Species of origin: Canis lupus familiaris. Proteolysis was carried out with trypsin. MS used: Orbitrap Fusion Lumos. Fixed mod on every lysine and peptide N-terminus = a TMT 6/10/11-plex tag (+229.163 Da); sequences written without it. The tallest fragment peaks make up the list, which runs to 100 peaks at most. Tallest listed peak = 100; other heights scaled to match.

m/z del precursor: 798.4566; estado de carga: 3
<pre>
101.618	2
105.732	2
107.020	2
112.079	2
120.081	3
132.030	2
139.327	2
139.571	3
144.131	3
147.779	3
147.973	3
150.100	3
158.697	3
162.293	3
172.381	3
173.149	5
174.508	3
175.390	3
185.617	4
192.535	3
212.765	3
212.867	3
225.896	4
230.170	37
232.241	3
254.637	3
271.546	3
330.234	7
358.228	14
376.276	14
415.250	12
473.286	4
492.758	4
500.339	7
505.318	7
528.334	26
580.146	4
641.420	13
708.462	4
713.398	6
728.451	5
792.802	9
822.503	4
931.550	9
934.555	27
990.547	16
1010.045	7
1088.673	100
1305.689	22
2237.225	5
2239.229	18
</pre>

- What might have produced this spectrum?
  QGILSFDLSDPEKEK
Estimated confidence: 99%
Could also be: none found

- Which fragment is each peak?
  1088.673 y5, 230.170 whole tag, 528.334 b3, 1305.689 b10, 990.547 b7, 376.276 y1, 358.228 b1, 641.420 b4, 415.250 b2, 505.318 y2, 330.234 a1, 500.339 a3, 713.398 int. PEKE, 728.451 b5, 120.081 imm(F)

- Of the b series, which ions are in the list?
  b1, b2, b3, b4, b5, b7 and b10.

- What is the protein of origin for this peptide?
  Trafficking protein particle complex subunit 11 (TRAPPC11, A0A8C0NF92), residues 399 to 413.